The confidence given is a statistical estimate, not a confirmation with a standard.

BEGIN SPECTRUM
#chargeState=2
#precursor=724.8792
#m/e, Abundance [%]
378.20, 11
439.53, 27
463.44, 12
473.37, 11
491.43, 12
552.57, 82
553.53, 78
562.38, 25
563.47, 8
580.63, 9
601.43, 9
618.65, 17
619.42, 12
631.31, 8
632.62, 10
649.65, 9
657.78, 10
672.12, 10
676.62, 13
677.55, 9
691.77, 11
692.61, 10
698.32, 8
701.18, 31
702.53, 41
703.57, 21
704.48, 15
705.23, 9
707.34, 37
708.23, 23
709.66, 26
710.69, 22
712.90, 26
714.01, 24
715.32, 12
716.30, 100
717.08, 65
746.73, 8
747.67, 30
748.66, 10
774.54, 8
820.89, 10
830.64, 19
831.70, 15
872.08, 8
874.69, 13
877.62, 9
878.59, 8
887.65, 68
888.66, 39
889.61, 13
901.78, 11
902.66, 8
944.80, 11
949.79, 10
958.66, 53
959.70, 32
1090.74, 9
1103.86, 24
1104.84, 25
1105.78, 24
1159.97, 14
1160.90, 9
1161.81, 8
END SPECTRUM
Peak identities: 702.53: y6; 830.64: y8; 887.65: y9; 958.66: y10; 378.20: b3; 491.43: b4; 562.38: b5; 619.42: b6; 676.62: b7; 1090.74: b11; 463.44: a4; 473.37: b4-H2O or y4; 601.43: b6-H2O or y5; 716.30: precursor-H2O(2+); 563.47: b5 M+1; 703.57: y6 M+1; 888.66: y9 M+1; 959.70: y10 M+1
Rank 1: VDYIAGGATQNAIR, 99%
Modified residues: none | Calculated mass: 1447.7419 Da | Explained intensity: 37% | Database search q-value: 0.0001 | Neutral mass: 1447.744 Da

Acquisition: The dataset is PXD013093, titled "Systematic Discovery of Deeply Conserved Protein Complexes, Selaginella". Sampled organism(s): Selaginella moellendorffii. Sample details: run type: fraction series; material: green tissue; extract: native protein extract, size exclusion chromatography; fraction: SEC fraction 26. The digesting enzyme was trypsin. Instrument: Orbitrap Fusion Lumos. Fragment masses are of low resolution, good to about 0.5 m/z.